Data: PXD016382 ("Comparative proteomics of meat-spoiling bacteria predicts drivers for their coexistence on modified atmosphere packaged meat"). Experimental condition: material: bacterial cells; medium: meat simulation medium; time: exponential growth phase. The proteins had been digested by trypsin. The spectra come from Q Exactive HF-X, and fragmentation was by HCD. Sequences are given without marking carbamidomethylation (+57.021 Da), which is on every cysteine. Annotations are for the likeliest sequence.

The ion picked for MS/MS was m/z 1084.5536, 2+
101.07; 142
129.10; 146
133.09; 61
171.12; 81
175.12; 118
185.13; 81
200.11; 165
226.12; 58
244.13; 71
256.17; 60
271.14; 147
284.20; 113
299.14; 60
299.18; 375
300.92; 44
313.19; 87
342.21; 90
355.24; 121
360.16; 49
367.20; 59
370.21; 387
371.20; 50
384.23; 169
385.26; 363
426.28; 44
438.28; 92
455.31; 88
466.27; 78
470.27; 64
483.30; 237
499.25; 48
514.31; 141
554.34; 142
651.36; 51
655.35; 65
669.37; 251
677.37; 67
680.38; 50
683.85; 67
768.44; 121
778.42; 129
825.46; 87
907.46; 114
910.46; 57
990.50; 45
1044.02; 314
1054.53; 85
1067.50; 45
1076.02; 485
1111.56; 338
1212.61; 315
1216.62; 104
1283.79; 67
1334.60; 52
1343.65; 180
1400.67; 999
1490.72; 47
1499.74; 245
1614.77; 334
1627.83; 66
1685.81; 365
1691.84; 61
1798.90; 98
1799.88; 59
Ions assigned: 101.07 Q immonium | 171.12 b2 | 175.12 y1 | 185.13 AL internal | 200.11 AQ internal | 256.17 ALA internal | 271.14 AQA internal | 299.18 b3 | 313.19 QAL internal | 370.21 b4 | 371.20 ALAD internal | 384.23 AQAL internal | 385.26 y3 | 455.31 a5 | 466.27 b5-NH3 | 483.30 b5 | 514.31 y4 | 554.34 b6 | 651.36 b7-H2O | 669.37 b7 | 677.37 y5 | 768.44 b8 | 778.42 y6 | 825.46 b9 | 907.46 y7 | 990.50 y18-H2O²⁺ | 1054.53 y8 | 1111.56 y9 | 1212.61 y10 | 1343.65 y11 | 1400.67 y12 | 1499.74 y13 | 1614.77 y14 | 1685.81 y15 | 1798.90 y16
Best candidate: VAQALADVGMTGFETYEPIR
P(correct): 0.99
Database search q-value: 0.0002
Source protein: Energizing coupling factor of ABC influx transporter (ATP-binding protein) (ecfA, A0A1D2KUQ9)
Residues: 123-142
Species: Brochothrix thermosphacta